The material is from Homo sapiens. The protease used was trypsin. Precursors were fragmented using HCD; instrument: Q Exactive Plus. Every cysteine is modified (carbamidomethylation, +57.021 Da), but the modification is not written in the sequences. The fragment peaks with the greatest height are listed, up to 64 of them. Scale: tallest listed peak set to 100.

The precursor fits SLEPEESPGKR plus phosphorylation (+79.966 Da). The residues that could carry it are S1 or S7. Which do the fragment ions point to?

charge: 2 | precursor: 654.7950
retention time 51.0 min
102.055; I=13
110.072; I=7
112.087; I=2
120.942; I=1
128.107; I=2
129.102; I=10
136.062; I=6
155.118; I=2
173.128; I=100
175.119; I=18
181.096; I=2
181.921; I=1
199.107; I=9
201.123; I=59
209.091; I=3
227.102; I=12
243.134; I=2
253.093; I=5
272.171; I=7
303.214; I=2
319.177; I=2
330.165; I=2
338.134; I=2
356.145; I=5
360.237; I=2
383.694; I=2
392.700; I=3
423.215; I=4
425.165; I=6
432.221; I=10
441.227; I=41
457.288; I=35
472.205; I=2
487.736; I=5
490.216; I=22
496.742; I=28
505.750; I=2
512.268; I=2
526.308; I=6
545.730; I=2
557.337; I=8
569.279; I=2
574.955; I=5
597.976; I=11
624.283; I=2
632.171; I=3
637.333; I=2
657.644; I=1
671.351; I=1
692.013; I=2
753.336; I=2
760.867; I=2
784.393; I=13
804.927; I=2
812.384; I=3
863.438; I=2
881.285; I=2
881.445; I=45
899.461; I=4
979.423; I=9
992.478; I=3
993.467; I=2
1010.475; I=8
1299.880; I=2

The site is S7: SLEPEES(+79.97)PGKR. A modification at S7 accounts for b2 at 201.123, y8++ at 490.216 and y8 at 979.423, whereas one at S1 does not.

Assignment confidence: high
Explained peaks: 173.128 -> a2; 201.123 -> b2; 881.445 -> y8-H3PO4; 441.227 -> y8-H3PO4++; 457.288 -> y4; 490.216 -> y8++; 175.119 -> y1; 102.055 -> Imm-E; 784.393 -> y7-H3PO4; 227.102 -> internal EP; 979.423 -> y8; 199.107 -> internal EP-CO; 526.308 -> y5-H3PO4; 356.145 -> internal EPE; 209.091 -> internal EP-H2O; 392.700 -> y7-H3PO4++; 624.283 -> y5; 330.165 -> b3; 545.730 -> y9-H2O++; 303.214 -> y2; 338.134 -> internal EPE-H2O; 112.087 -> Imm-R-NH3; 360.237 -> y3; 505.750 -> y9-H3PO4++; 243.134 -> internal LE